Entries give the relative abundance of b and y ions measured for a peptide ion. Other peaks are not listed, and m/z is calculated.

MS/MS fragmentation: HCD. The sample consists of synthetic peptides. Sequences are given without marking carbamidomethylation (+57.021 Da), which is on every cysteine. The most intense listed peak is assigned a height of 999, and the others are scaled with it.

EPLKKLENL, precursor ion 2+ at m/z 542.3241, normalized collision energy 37
<pre>
1) 132.102; 561 "y1"
2) 227.103; 123 "b2"
3) 246.145; 573 "y2"
4) 372.734; 79 "y6²⁺"
5) 375.187; 79 "y3"
6) 419.755; 67 "b7²⁺"
7) 429.276; 79 "y7²⁺"
8) 476.777; 999 "b8²⁺"
9) 477.803; 427 "y8²⁺"
10) 488.271; 101 "y4"
11) 616.366; 741 "y5"
12) 744.461; 876 "y6"
13) 838.503; 79 "b7"
14) 857.545; 404 "y7"
15) 952.546; 123 "b8"
</pre>

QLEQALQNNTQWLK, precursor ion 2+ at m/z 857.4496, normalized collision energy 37
<pre>
1) 147.113; 649 "y1"
2) 242.150; 799 "b2"
3) 260.197; 566 "y2"
4) 371.193; 999 "b3"
5) 446.276; 866 "y3"
6) 499.251; 83 "b4"
7) 570.288; 166 "b5"
8) 574.335; 266 "y4"
9) 675.382; 316 "y5"
10) 683.372; 50 "b6"
11) 789.425; 250 "y6"
12) 793.420; 133 "y13²⁺"
13) 903.468; 416 "y7"
14) 1031.527; 233 "y8"
15) 1144.611; 266 "y9"
16) 1215.648; 216 "y10"
17) 1343.707; 50 "y11"
18) 1472.749; 67 "y12"
</pre>

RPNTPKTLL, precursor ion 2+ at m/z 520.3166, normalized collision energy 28
<pre>
1) 132.102; 40 "y1"
2) 245.186; 310 "y2"
3) 254.161; 50 "b2"
4) 346.234; 70 "y3"
5) 347.703; 80 "b6²⁺"
6) 368.204; 40 "b3"
7) 398.227; 579 "b7²⁺"
8) 454.769; 949 "b8²⁺"
9) 469.252; 330 "b4"
10) 474.329; 20 "y4"
11) 571.381; 70 "y5"
12) 694.399; 999 "b6"
13) 795.447; 380 "b7"
14) 883.525; 30 "y8"
15) 908.531; 30 "b8"
</pre>

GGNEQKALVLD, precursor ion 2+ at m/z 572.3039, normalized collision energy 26
<pre>
1) 134.045; 40 "y1"
2) 229.093; 20 "b3"
3) 247.129; 519 "y2"
4) 343.167; 20 "b7²⁺"
5) 346.197; 40 "y3"
6) 358.136; 40 "b4"
7) 399.709; 90 "b8²⁺"
8) 449.243; 100 "b9²⁺"
9) 486.194; 50 "b5"
10) 505.785; 20 "b10²⁺"
11) 614.289; 40 "b6"
12) 658.413; 40 "y6"
13) 685.326; 90 "b7"
14) 786.472; 40 "y7"
15) 798.410; 400 "b8"
16) 897.479; 999 "b9"
17) 915.515; 20 "y8"
18) 1010.563; 30 "b10"
</pre>

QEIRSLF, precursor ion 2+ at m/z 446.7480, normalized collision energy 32
<pre>
1) 166.086; 999 "y1"
2) 258.108; 62 "b2"
3) 279.170; 31 "y2"
4) 307.666; 73 "b5²⁺"
5) 364.208; 635 "b6²⁺"
6) 522.303; 406 "y4"
7) 527.294; 31 "b4"
8) 614.326; 114 "b5"
9) 635.388; 926 "y5"
10) 727.410; 94 "b6"
11) 764.430; 354 "y6"
</pre>

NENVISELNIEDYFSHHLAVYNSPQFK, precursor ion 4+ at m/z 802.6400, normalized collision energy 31
<pre>
1) 147.113; 82 "y1"
2) 244.093; 999 "b2"
3) 294.181; 134 "y2"
4) 358.136; 608 "b3"
5) 457.204; 505 "b4"
6) 519.293; 505 "y4"
7) 570.288; 113 "b5"
8) 606.325; 216 "y5"
9) 652.343; 93 "y11²⁺"
10) 720.367; 237 "y6"
11) 720.873; 124 "y12²⁺"
12) 764.389; 134 "y13²⁺"
13) 770.371; 41 "y19³⁺"
14) 786.363; 103 "b7"
15) 837.923; 175 "y14²⁺"
16) 880.091; 103 "y22³⁺"
17) 883.431; 494 "y7"
18) 899.447; 31 "b8"
19) 919.455; 330 "y15²⁺"
20) 976.968; 453 "y16²⁺"
21) 982.499; 247 "y8"
22) 1013.490; 41 "b9"
23) 1041.489; 886 "y17²⁺"
24) 1053.536; 371 "y9"
25) 1098.031; 371 "y18²⁺"
26) 1155.053; 608 "y19²⁺"
27) 1166.620; 216 "y10"
28) 1211.595; 299 "y20²⁺"
29) 1276.116; 103 "y21²⁺"
30) 1303.679; 206 "y11"
31) 1319.632; 340 "y22²⁺"
32) 1376.174; 134 "y23²⁺"
33) 1440.738; 41 "y12"
34) 1527.770; 72 "y13"
</pre>

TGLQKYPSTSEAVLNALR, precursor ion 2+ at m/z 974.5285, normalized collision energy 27
<pre>
1) 175.119; 40 "y1"
2) 272.160; 70 "b3"
3) 359.240; 20 "y3"
4) 400.219; 120 "b4"
5) 473.283; 20 "y4"
6) 528.314; 120 "b5"
7) 586.367; 30 "y5"
8) 629.344; 20 "y12²⁺"
9) 632.314; 20 "b12²⁺"
10) 691.377; 490 "b6"
11) 710.875; 20 "y13²⁺"
12) 756.473; 30 "y7"
13) 774.923; 100 "y14²⁺"
14) 838.952; 50 "y15²⁺"
15) 885.515; 20 "y8"
16) 895.494; 20 "y16²⁺"
17) 972.547; 50 "y9"
18) 976.510; 20 "b9"
19) 1160.627; 20 "y11"
20) 1257.680; 999 "y12"
21) 1420.743; 330 "y13"
22) 1548.838; 80 "y14"
</pre>

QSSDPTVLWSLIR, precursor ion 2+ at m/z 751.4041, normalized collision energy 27
<pre>
1) 175.119; 80 "y1"
2) 216.098; 170 "b2"
3) 288.203; 60 "y2"
4) 303.130; 40 "b3"
5) 401.287; 50 "y3"
6) 418.157; 180 "b4"
7) 488.319; 280 "y4"
8) 542.829; 330 "y9²⁺"
9) 600.343; 20 "y10²⁺"
10) 674.398; 460 "y5"
11) 715.326; 70 "b7"
12) 787.482; 779 "y6"
13) 828.410; 40 "b8"
14) 886.551; 210 "y7"
15) 987.599; 120 "y8"
16) 1014.489; 20 "b9"
17) 1084.651; 999 "y9"
18) 1199.678; 130 "y10"
19) 1286.710; 230 "y11"
20) 1373.742; 60 "y12"
</pre>

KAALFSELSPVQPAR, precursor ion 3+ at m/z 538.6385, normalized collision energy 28
<pre>
1) 172.108; 20 "y3²⁺"
2) 175.119; 40 "y1"
3) 271.176; 10 "b3"
4) 334.198; 799 "y6²⁺"
5) 343.209; 320 "y3"
6) 377.714; 200 "y7²⁺"
7) 384.261; 50 "b4"
8) 430.747; 20 "b8²⁺"
9) 471.267; 380 "y4"
10) 474.263; 130 "b9²⁺"
11) 522.790; 50 "b10²⁺"
12) 531.329; 90 "b5"
13) 570.336; 170 "y5"
14) 618.361; 50 "b6"
15) 667.389; 999 "y6"
16) 743.407; 10 "y14²⁺"
17) 747.404; 460 "b7"
18) 754.421; 280 "y7"
19) 860.488; 230 "b8"
20) 867.505; 30 "y8"
21) 947.520; 230 "b9"
22) 1143.641; 20 "b11"
</pre>

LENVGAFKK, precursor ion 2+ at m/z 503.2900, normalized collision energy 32
<pre>
1) 147.113; 130 "y1"
2) 243.134; 639 "b2"
3) 275.208; 170 "y2"
4) 325.205; 10 "y6²⁺"
5) 357.177; 330 "b3"
6) 382.227; 80 "y7²⁺"
7) 422.276; 140 "y3"
8) 446.748; 90 "y8²⁺"
9) 456.245; 30 "b4"
10) 493.313; 70 "y4"
11) 513.267; 10 "b5"
12) 550.335; 759 "y5"
13) 584.304; 10 "b6"
14) 649.403; 260 "y6"
15) 763.446; 999 "y7"
16) 892.489; 380 "y8"
</pre>

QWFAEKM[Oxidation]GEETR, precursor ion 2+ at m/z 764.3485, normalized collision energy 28
<pre>
1) 175.119; 166 "y1"
2) 276.167; 916 "y2"
3) 315.145; 666 "b2"
4) 405.209; 250 "y3"
5) 433.705; 83 "y7²⁺"
6) 462.214; 416 "b3"
7) 533.251; 166 "b4"
8) 533.745; 250 "y9²⁺"
9) 534.252; 166 "y4"
10) 591.273; 666 "y5"
11) 607.280; 833 "y10²⁺"
12) 662.293; 166 "b5"
13) 700.319; 333 "y11²⁺"
14) 738.309; 583 "y6"
15) 866.404; 749 "y7"
16) 995.446; 583 "y8"
17) 1066.483; 749 "y9"
18) 1213.552; 999 "y10"
</pre>

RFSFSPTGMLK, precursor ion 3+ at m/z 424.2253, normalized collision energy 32
<pre>
1) 147.113; 340 "y1"
2) 260.197; 260 "y2"
3) 304.177; 170 "b2"
4) 313.158; 20 "b5²⁺"
5) 323.683; 230 "y6²⁺"
6) 391.209; 659 "b3"
7) 448.259; 290 "y4"
8) 538.277; 999 "b4"
9) 549.307; 370 "y5"
10) 625.309; 360 "b5"
11) 646.359; 470 "y6"
12) 733.391; 50 "y7"
</pre>